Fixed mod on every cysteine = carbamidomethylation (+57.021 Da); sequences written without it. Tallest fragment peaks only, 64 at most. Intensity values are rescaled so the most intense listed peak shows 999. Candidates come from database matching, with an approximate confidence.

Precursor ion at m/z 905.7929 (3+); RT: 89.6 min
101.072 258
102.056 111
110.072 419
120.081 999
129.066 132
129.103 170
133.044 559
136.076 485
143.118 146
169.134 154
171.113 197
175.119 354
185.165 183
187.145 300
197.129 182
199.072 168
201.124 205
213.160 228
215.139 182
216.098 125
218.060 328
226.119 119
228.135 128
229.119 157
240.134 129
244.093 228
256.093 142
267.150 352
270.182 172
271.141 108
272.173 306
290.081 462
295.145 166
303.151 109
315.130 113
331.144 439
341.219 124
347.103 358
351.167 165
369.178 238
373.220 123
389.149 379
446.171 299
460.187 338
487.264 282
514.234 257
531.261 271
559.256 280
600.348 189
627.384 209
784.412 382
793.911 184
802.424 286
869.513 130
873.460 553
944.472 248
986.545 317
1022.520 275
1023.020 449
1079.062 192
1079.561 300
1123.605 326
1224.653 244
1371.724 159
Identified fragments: y1 at 175.119, y2 at 272.173, y3 at 373.220, y4 at 487.264, y5 at 600.348, y6 at 802.424, y7 at 873.460, y8 at 986.545, y9 at 1123.605, y10 at 1224.653, y11 at 1371.724, y13(2+) at 793.911, y16(2+) at 944.472, y18(2+) at 1022.520, y19(2+) at 1079.062, b2 at 171.113, b3 at 331.144, b4 at 460.187, b5 at 559.256, y6-H2O at 784.412, a2 at 143.118, a3 at 303.151, a5 at 531.261, internal VL-CO at 185.165, internal EV-CO at 201.124, internal VL at 213.160, internal SQ at 216.098, internal GC at 218.060, internal IN at 228.135, internal EV at 229.119, internal VLG at 270.182, internal CE at 290.081, internal GCE at 347.103, internal CEV at 389.149, internal GCEV at 446.171, imm Q at 101.072, imm E at 102.056, imm H at 110.072, imm F at 120.081, imm C(cam) at 133.044, y18(2+)+i at 1023.020, y19(2+)+i at 1079.561
Candidates:
- LGCEVLGVSVDSQFTHLAW[+15.9949]INTPR	strong
Formula: C120H187N33O37S; Error: +3.0 ppm; Matched intensity: 74%; Bond coverage: 18 of 23; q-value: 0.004; Organism: Homo sapiens; Order taken from the database: L1-G2, G7-V8, S9-D11, S12-Q13

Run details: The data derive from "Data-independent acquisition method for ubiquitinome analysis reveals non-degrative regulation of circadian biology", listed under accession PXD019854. The material is from Homo sapiens. Conditions of this sample: strain: U2OS; material: cells; treatment: MG132 (proteasome inhibitor); dose: 10 µM; time: 4 h; medium: DMEM with 10% fetal bovine serum; extract: diGly (K-ε-GG) antibody enrichment; fraction: pool P2. Proteins were digested with trypsin. Instrument: Q Exactive; fragmentation: HCD.